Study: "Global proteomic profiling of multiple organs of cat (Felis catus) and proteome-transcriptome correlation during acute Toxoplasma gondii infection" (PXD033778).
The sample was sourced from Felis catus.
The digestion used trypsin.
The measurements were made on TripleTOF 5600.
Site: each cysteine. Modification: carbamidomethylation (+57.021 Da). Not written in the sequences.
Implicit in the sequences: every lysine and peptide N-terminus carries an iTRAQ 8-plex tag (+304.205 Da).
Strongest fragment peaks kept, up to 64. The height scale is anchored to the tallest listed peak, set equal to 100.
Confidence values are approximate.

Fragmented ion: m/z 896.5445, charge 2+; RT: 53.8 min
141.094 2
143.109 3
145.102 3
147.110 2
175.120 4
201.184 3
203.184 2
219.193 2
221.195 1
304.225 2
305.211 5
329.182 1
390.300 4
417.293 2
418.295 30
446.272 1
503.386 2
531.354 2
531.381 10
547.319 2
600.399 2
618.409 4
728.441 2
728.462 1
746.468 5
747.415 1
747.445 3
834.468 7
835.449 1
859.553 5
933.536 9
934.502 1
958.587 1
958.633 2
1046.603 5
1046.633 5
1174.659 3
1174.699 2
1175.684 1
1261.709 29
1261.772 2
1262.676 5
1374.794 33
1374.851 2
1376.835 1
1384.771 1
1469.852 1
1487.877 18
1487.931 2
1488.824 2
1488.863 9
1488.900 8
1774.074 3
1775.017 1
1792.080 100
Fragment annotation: 175.120 y1, 446.272 y4, 547.319 y5, 747.445 y7, 834.468 y8, 933.536 y9, 1046.633 y10, 1174.699 y11, 1261.709 y12, 1374.794 y13, 418.295 b1, 531.381 b2, 618.409 b3, 746.468 b4, 859.553 b5, 958.633 b6, 600.399 b3-H2O, 728.462 b4-H2O, 1487.877 b12-NH3, 390.300 a1, 503.386 a2, 1792.080 parent, 329.182 internal-ISQ, 305.211 whole tag
ID: LISQIVSSITASLR 0.99
Elemental formula: C72[13C]7H142N21[15N]O24 | Theoretical neutral mass: 1791.0773 Da | Precursor error: -1.6 ppm | Explained intensity: 79% | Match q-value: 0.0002 | Observed mass: 1791.074 Da | Order taken from the database: S8-I9, A11-L13